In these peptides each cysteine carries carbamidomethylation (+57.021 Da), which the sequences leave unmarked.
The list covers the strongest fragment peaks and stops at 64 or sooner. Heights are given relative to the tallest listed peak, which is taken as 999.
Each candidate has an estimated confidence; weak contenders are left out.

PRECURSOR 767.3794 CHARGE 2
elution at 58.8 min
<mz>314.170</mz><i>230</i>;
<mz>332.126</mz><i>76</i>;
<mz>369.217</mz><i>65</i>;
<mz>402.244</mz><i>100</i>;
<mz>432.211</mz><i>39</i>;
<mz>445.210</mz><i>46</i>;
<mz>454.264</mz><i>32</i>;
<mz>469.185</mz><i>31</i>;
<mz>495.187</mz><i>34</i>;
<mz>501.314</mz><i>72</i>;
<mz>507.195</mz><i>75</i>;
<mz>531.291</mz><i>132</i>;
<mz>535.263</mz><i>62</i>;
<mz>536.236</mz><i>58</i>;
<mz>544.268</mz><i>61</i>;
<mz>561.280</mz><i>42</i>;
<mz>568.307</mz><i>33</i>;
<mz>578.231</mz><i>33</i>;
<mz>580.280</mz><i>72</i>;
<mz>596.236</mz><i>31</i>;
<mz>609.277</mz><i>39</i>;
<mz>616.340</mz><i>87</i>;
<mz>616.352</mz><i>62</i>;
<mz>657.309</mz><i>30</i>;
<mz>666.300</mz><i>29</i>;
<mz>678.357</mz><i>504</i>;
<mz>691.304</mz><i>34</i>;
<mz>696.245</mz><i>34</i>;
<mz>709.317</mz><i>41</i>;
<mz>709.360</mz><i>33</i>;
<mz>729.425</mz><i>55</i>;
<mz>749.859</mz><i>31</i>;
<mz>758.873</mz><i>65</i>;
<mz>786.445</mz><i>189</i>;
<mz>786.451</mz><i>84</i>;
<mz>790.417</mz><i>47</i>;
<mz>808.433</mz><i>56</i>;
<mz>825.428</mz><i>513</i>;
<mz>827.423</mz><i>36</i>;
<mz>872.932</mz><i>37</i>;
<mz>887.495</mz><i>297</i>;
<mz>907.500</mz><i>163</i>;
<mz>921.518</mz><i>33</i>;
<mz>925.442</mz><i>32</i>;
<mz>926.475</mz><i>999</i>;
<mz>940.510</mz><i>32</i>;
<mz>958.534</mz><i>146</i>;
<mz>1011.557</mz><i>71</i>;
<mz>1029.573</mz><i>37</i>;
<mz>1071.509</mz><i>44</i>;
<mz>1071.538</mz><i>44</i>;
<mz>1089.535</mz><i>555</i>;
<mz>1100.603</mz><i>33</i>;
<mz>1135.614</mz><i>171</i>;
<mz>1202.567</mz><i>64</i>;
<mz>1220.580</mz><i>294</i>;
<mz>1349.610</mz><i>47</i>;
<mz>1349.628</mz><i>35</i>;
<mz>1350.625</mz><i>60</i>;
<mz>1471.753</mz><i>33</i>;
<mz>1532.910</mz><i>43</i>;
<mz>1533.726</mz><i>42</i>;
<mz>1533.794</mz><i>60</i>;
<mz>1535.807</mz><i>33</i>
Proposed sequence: LAEMYTFFENLR (99%)
Mass error: +7.1 ppm
Share of listed intensity explained: 57%
Backbone bonds with an ion: 8 of 11
Residues the ladder does not order: L1-A2, N10-R12
Peak labels:
mz,ion
314.170,b3
332.126,int AEM
402.244,y3
445.210,b4
495.187,int AEMY
531.291,y4
666.300,y10-H2O^2+
678.357,y5
691.304,b6-H2O
709.317,b6
758.873,p-NH3^2+
825.428,y6
926.475,y7
1071.538,y8-H2O
1089.535,y8
1202.567,y9-H2O
1220.580,y9
1349.628,y10

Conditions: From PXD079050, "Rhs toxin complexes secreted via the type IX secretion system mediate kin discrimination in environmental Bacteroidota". Organism of origin: Chryseobacterium nematophagum. Sample conditions: material: culture supernatant (secreted proteins); time: overnight culture; extract: TCA precipitation. Digestion protease: trypsin. Spectra were acquired on timsTOF HT.